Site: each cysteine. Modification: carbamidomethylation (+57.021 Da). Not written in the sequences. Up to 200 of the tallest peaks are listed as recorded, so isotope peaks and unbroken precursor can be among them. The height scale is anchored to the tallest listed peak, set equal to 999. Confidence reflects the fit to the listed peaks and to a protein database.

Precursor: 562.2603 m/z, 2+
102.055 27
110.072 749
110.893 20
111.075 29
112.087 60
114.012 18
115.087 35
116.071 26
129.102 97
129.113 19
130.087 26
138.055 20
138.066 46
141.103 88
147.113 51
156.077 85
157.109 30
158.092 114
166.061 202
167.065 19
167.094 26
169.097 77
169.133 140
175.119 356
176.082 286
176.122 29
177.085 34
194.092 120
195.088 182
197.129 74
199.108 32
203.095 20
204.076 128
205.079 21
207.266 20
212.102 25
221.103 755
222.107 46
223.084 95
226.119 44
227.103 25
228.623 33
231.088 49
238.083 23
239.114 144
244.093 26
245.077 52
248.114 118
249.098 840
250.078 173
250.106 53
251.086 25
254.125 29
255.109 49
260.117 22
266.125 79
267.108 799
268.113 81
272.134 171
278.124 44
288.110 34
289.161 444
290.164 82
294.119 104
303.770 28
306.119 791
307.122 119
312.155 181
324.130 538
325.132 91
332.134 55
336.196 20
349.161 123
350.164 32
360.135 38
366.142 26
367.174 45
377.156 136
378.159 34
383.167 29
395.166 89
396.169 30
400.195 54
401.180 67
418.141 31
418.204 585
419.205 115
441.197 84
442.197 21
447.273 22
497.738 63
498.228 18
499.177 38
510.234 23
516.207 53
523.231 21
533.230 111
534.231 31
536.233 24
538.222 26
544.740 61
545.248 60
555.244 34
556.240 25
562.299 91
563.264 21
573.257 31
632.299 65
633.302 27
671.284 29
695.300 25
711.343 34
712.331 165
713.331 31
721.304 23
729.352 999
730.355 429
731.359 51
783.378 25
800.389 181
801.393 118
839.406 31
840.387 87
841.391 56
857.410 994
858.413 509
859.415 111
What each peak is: 175.119 [y_1+ +R]; 289.161 [y_2+ +N]; 418.204 [y_3+ +E]; 533.230 [y_4+ +D]; 632.299 [y_5+ +V]; 729.352 [y_6+ +P]; 800.389 [y_7+ +A]; 857.410 [y_8+ +G]; 497.738 [y_9++ +H]; 267.108 [b_2+ +EH]; 324.130 [b_3+ +G]; 395.166 [b_4+ +A]; 157.109 [y_1-H2O+]; 158.092 [y_1-NH3+]; 272.134 [y_2-NH3+]; 400.195 [y_3-H2O+]; 401.180 [y_3-NH3+]; 516.207 [y_4-NH3+]; 711.343 [y_6-H2O+]; 712.331 [y_6-NH3+]; 839.406 [y_8-H2O+]; 840.387 [y_8-NH3+]; 249.098 [b_2-H2O+]; 306.119 [b_3-H2O+]; 377.156 [b_4-H2O+]; 102.055 [a_1+]; 239.114 [a_2+]; 367.174 [a_4+]; 141.103 [internal AP-CO]; 167.094 [internal HG-CO]; 169.097 [internal AP]; 169.133 [internal PV-CO]; 195.088 [internal HG]; 197.129 [internal PV]; 226.119 [internal GAP]; 244.093 [internal EN]; 245.077 [internal DE]; 266.125 [internal HGA]; 312.155 [internal PVD]; 441.197 [internal PVDE]; 555.244 [internal PVDEN]; 110.072 [imm(H)]; 112.087 [imm(R-NH3)]; 129.113 [imm(R)]; 111.075 [imm(H) isotope]; 176.122 [y_1+ isotope]; 268.113 [b_2+ isotope]; 290.164 [y_2+ isotope]; 307.122 [b_3-H2O+ isotope]; 325.132 [b_3+ isotope]; 378.159 [b_4-H2O+ isotope]; 396.169 [b_4+ isotope]; 419.205 [y_3+ isotope]; 442.197 [internal PVDE isotope]; 534.231 [y_4+ isotope]; 633.302 [y_5+ isotope]; 713.331 [y_6-NH3+ isotope]; 730.355 [y_6+ isotope]; 731.359 [y_6+ 2nd isotope]; 801.393 [y_7+ isotope]; 841.391 [y_8-NH3+ isotope]; 858.413 [y_8+ isotope]; 859.415 [y_8+ 2nd isotope]
Call: EHGAPVDENR (0.99)
Modifications: none | Calculated mass: 1122.5054 Da | Matched intensity: 75% | Cleavages seen: 9 of 9 | From protein: Superoxide dismutase [Cu-Zn] (Sod1, P61851) | Protein positions: 69-78 | Residues the ladder does not order: none

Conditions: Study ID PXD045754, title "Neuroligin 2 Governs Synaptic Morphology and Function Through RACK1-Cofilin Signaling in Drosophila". The sample is from Drosophila melanogaster. Sample conditions: extract: affinity pull-down. The peptides result from digestion with trypsin. MS instrument: Q Exactive | fragmentation: HCD.